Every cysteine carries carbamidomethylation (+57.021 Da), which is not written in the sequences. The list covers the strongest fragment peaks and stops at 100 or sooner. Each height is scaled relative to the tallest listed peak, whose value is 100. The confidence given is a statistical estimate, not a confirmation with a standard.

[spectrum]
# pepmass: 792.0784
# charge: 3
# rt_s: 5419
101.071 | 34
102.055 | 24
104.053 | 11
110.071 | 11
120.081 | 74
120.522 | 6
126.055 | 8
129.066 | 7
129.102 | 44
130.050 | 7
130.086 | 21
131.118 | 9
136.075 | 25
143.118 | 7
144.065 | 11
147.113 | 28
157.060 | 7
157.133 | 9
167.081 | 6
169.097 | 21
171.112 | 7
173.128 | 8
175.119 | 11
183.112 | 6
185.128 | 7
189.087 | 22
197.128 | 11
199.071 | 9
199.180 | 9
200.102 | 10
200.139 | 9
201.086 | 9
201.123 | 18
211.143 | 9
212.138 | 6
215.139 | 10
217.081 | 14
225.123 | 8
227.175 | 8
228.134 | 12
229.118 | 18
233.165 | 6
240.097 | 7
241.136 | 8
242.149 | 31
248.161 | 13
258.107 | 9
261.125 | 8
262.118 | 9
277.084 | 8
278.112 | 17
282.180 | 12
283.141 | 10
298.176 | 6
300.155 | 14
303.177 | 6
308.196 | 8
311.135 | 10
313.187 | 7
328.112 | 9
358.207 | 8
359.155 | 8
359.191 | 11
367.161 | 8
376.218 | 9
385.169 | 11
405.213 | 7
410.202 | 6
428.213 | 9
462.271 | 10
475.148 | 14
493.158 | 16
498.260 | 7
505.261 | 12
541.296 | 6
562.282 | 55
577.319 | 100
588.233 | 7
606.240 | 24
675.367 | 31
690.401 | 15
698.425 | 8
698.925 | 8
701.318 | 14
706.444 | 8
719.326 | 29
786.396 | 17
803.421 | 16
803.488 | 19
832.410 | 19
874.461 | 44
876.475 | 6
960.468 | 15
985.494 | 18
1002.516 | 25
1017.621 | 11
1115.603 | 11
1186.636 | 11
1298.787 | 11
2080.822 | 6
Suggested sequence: DTEM[Oxidation]LLLQVEALQAQLGEQTK
Confidence: 99%
Close rivals: none in contention
PTMs: oxidation on M4
Chemical formula: C101H172N26O37S
Precursor mass error: +1.5 ppm
Matched intensity: 47%
Protein's organism: Mus musculus
Residues the ladder does not order: D1-T2, E3-M4, V9-E10
Fragment annotation: y1 = 147.113; y2 = 248.161; y3 = 376.218; y4 = 505.261; y5 = 562.282; y6 = 675.367; y7 = 803.421; y8 = 874.461; y9 = 1002.516; y10 = 1115.603; y11 = 1186.636; b2 = 217.081; b4 = 493.158; b5 = 606.240; b6 = 719.326; b7 = 832.410; b8 = 960.468; y1-H2O = 129.102; y1-NH3 = 130.086; y3-H2O = 358.207; y3-NH3 = 359.191; y9-NH3 = 985.494; y16-NH3++ = 876.475; b2-H2O = 199.071; b3-H2O = 328.112; b4-H2O = 475.148; b5-H2O = 588.233; b6-H2O = 701.318; a2 = 189.087; precursor-NH3+++ = 786.396; int VEA = 300.155; int ALQ = 313.187; int EQT = 359.155; int QVEA = 428.213; imm(Q) = 101.071; imm(E) = 102.055; imm(M) = 104.053

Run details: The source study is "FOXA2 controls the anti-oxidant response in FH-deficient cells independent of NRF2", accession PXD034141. The sample was prepared from Mus musculus. The sample: strain: Fh1-/- clone 1 cell line; material: cells; genotype: Fh1 knockout; time: 48 hours culture; extract: RIME immunoprecipitation, on-bead tryptic digest. Digestion protease: trypsin. Instrument: Q Exactive HF, HCD.